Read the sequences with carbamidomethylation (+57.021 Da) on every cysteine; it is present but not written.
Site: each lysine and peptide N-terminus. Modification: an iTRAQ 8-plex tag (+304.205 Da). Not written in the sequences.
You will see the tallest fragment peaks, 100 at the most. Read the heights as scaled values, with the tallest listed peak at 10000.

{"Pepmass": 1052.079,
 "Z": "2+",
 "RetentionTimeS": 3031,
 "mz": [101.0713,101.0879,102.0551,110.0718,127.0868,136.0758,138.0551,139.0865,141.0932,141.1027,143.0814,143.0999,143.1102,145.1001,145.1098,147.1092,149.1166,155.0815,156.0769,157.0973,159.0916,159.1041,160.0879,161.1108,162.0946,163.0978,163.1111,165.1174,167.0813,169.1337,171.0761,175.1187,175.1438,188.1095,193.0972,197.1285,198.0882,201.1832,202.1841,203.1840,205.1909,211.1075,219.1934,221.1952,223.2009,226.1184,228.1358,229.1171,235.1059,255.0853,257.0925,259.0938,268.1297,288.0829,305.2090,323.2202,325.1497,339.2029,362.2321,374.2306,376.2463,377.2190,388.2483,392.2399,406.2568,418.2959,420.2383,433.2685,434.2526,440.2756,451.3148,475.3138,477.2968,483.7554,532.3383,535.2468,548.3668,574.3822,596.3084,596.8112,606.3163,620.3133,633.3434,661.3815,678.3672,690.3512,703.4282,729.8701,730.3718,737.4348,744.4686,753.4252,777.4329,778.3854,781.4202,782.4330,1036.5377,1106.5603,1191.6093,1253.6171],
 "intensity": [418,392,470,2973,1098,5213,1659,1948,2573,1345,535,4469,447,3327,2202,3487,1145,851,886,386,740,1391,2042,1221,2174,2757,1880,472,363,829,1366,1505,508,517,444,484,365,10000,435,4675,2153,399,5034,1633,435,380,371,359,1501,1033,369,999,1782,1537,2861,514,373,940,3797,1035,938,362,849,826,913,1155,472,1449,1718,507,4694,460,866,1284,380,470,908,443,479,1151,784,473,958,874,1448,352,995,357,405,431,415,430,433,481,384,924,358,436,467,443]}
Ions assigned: 102.0551 -> imm. E; 305.2090 -> whole tag; 406.2568 -> b1; 451.3148 -> y1; 477.2968 -> b2; 678.3672 -> b4; 737.4348 -> y4; 777.4329 -> b5; 1106.5603 -> b8; 1253.6171 -> b9
Suggested sequence: TASNVEEAFINTAK
Chance of being right: 90%
Modifications: only the fixed ones
Theoretical neutral mass: 2102.1469 Da
Bond coverage: 8 of 13
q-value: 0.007
Precursor neutral mass: 2102.143 Da
Stretches of unproven order: S3-N4, E6-A8, N11-A13

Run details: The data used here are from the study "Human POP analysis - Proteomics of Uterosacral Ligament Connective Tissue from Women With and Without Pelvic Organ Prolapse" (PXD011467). The sample was obtained from Homo sapiens. Recorded for this sample: material: uterosacral ligament connective tissue. Digestion was done with trypsin. Which instrument? Q Exactive.